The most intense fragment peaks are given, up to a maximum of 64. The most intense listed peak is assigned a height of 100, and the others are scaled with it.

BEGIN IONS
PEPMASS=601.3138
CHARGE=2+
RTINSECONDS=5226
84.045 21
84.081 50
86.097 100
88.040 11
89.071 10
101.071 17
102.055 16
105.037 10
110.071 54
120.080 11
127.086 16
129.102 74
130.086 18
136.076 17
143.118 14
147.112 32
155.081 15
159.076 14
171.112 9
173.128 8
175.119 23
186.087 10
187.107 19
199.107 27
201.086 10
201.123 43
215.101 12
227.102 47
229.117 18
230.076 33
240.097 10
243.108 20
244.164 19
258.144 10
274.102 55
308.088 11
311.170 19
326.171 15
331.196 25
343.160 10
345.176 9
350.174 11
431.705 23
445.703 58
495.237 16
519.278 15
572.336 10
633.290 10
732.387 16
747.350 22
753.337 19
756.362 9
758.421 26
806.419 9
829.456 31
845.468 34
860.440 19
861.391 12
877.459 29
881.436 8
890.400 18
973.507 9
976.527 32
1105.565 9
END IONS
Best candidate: TGDVAWQISPK
Confidence: 99%
Mods: none
Molecular formula: C54H84N14O17
Theoretical neutral mass: 1200.6139 Da
Error: -0.7 ppm
Share of listed intensity explained: 37%
Precursor neutral mass: 1200.613 Da
Assigned peaks:
86.097: immonium L/I
129.102: y1-H2O
274.102: b3
84.081: immonium K-NH3
147.112: y1
829.456: y7
758.421: y6
331.196: y3
84.045: immonium Q-NH3
244.164: y2
130.086: y1-NH3
101.071: immonium Q
159.076: b2
88.040: immonium D
572.336: y5
343.160: internal GDVA

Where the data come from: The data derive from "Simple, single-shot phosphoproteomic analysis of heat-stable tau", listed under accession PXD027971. The study covers Macaca mulatta and Rattus norvegicus. The enzyme used for digestion was trypsin. Mass spectrometer used: Q Exactive.